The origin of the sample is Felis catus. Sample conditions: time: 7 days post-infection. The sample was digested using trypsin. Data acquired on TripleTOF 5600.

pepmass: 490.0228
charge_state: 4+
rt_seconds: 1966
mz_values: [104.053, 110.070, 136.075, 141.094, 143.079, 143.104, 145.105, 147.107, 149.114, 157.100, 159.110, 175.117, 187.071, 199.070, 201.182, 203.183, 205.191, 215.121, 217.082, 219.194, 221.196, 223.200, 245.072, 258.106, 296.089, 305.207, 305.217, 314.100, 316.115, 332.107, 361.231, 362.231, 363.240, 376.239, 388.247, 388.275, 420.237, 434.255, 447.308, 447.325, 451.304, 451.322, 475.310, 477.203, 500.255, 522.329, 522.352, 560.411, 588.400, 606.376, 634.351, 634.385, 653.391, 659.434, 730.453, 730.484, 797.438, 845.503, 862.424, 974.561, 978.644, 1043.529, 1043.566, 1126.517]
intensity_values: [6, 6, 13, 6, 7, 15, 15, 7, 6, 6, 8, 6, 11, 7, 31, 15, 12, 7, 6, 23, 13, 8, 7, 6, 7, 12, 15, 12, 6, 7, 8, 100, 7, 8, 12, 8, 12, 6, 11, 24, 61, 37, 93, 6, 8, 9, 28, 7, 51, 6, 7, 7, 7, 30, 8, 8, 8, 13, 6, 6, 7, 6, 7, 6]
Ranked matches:
1. (+304.21)-GILAADESVGSMAK(+304.21) (prob. 0.99)
Precursor error: -9.7 ppm
Intensity explained: 50%
Backbone bonds with an ion: 11 of 13
Protein: Fructose-bisphosphate aldolase (ALDOC, A0ABI7ZFD5)
Position in protein: 29-42
Organism: Felis catus
Measured neutral mass: 1956.062 Da
Stretches of unproven order: S8-V9, G10-S11
Annotation: Imm-M = 104.053, int. AD = 187.071, int. ES-H2O = 199.070, int. ES = 217.082, int. AAD = 258.106, int. DES = 332.107, b1 = 362.231, a2 = 447.325, y1 = 451.322, b2 = 475.310, y2 = 522.352, a3 = 560.411, b3 = 588.400, y3 = 653.391, b4 = 659.434, b5 = 730.484, y5 = 797.438, b6 = 845.503, b7 = 974.561, b8-H2O = 1043.566